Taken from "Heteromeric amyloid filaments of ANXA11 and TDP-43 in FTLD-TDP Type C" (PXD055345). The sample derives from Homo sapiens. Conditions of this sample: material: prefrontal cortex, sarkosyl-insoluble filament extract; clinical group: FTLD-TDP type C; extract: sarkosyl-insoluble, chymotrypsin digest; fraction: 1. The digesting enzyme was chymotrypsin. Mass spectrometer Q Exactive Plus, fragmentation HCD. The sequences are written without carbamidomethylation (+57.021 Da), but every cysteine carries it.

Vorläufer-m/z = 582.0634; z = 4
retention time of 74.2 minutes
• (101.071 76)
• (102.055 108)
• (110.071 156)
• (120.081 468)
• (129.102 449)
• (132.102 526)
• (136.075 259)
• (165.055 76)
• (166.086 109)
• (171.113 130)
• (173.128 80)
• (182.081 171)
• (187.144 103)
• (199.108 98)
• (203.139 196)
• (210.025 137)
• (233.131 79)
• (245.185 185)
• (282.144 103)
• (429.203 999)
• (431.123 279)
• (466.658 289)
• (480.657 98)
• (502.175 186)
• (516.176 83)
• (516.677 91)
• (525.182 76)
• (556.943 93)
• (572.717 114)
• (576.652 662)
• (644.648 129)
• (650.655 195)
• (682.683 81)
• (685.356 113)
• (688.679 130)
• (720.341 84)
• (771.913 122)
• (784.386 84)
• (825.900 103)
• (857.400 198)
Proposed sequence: RRWEGGDPGVSNQKTPTTILL - 90%
PTMs: none | Formula: C101H165N31O32 | Error: +0.3 ppm | Intensity explained: 33% | Cleavages seen: 7 of 20 | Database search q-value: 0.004 | From protein: Heat shock 70 kDa protein 12A (HSPA12A, O43301) | Protein positions: 85-105 | Taxon: Homo sapiens | Neutral mass: 2324.224 Da | Peptide ends: one end was not made by the enzyme | Order not shown by the fragments: R1-G5, G6-D7, P8-Q13, P16-I19
Labelled peaks: 429.203 b7²⁺, 132.102 y1, 857.400 b7, 245.185 y2, 685.356 b5, 102.055 immonium E, 825.900 b15-H2O²⁺, 556.943 b15³⁺, 720.341 b13²⁺, 784.386 b14²⁺, 101.071 immonium Q